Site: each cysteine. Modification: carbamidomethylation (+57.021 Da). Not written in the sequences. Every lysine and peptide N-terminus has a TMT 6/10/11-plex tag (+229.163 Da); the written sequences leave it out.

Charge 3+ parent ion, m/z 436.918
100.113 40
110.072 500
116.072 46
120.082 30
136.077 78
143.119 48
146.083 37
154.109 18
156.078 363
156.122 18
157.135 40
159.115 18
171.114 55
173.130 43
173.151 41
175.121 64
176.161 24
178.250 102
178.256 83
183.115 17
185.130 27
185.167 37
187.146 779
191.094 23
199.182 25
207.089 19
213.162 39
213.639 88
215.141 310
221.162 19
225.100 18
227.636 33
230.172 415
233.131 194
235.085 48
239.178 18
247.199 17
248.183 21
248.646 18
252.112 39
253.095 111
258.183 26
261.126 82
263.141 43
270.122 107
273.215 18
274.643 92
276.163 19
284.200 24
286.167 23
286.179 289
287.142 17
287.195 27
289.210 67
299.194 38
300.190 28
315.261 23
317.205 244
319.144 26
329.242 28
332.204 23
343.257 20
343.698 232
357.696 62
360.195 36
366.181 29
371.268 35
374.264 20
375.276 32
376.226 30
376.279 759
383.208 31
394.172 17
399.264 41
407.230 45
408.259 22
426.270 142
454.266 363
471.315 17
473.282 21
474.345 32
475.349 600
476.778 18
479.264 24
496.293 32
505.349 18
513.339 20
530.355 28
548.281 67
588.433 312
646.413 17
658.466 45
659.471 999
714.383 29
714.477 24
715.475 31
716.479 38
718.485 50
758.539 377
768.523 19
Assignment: SHPYVLLNH
P(correct): 99%
Runners-up: none
Chemical formula: C58[13C]4H94N15[15N]O15
Monoisotopic mass: 1307.7189 Da
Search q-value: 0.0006
Taxon: Desulfitobacterium hafniense
Measured neutral mass: 1307.732 Da
Residues the ladder does not order: none
Fragment assignments: 156.078: y1 +H, 270.122: y2 +N, 383.208: y3 +L, 496.293: y4 +L, 317.205: b1 +S, 454.266: b2 +H, 227.636: b2^2+, 276.163: b3^2+ +P, 714.383: b4 +Y, 357.696: b4^2+, 407.230: b5^2+ +V, 252.112: y2-H2O, 253.095: y2-NH3, 366.181: y3-NH3, 479.264: y4-NH3, 289.210: a1, 426.270: a2, 360.195: internal PYV, 376.226: internal YVL, 473.282: internal PYVL, 110.072: immonium H, 136.077: immonium Y, 230.172: intact tag

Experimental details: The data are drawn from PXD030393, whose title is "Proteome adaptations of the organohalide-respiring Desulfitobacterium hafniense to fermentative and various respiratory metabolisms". Biological source: Desulfitobacterium hafniense DCB-2. The sample: strain: DCB-2; material: cells; extract: OFF-Gel peptide fraction; fraction: 10. The digest was prepared with trypsin. The peptide ions were fragmented by HCD; the mass spectrometer was Orbitrap Fusion Lumos.